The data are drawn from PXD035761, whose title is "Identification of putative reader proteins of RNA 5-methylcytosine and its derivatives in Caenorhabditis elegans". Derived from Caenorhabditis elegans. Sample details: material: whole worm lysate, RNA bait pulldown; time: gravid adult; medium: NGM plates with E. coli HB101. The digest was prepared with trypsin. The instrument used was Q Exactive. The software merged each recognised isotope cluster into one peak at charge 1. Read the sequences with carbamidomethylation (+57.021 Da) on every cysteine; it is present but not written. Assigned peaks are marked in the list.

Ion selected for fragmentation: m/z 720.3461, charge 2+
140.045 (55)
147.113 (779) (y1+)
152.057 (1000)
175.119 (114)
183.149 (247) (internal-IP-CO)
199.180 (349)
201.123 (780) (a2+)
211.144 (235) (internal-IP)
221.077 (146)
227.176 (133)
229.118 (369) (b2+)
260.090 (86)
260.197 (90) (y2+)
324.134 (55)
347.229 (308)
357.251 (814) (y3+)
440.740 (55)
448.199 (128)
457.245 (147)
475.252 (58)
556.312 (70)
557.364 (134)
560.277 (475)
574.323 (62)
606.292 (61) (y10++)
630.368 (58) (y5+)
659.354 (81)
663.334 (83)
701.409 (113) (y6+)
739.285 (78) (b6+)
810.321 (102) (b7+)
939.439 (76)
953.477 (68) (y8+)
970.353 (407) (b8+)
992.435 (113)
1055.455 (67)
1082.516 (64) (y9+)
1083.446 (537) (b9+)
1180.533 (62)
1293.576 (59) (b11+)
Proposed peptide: DLEEDHACIPLK 99%
Modified residues: only the fixed ones; Chemical formula: C61H98N16O22S; Monoisotopic mass: 1438.6762 Da; Precursor mass error: +1.0 ppm; Share of listed intensity explained: 56%; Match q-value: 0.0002